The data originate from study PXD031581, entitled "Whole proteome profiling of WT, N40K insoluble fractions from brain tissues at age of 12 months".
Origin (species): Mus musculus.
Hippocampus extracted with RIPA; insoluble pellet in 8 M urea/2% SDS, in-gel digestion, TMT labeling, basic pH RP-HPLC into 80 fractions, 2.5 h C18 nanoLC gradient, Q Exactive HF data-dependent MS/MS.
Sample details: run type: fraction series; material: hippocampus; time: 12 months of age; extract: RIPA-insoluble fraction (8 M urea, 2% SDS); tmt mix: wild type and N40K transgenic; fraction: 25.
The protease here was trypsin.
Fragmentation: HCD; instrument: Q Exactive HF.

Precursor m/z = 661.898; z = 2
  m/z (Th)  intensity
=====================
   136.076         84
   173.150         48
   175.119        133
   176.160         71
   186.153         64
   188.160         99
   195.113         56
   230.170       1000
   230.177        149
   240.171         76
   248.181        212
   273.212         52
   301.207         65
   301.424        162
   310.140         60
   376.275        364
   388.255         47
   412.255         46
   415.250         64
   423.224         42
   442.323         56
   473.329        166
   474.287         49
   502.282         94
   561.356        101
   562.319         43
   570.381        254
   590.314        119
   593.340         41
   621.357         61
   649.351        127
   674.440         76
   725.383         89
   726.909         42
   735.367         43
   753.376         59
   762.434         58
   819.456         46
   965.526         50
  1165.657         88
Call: [TMT6plex]-ANSFLGQK[TMT6plex] - high, 99%
Calculated monoisotopic mass: 1321.7760 Da | Explained intensity: 47% | Bond coverage: 7 of 7 | Residues whose order the peaks leave open: none
Identified fragments: 230.170 tag ion; 273.212 a1; 301.207 b1; 376.275 y1; 415.250 b2; 474.287 a3; 502.282 b3; 561.356 y3; 621.357 a4; 649.351 b4; 674.440 y4; 762.434 b5; 819.456 b6